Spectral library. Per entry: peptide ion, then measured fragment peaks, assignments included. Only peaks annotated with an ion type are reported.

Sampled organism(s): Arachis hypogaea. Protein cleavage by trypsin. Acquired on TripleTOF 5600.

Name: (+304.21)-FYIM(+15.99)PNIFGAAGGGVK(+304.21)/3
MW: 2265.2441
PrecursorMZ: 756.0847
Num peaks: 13
136.077 54 immonium Y
424.195 15 internal YIM(+15.99)
451.311 83 y1
452.283 68 b1
529.282 16 internal PNIFG
607.416 15 y3
664.432 19 y4
700.429 20 a3
721.453 38 y5
728.424 100 b3
875.456 89 b4
1067.631 15 y9
1086.581 22 b6
Conf.: 99%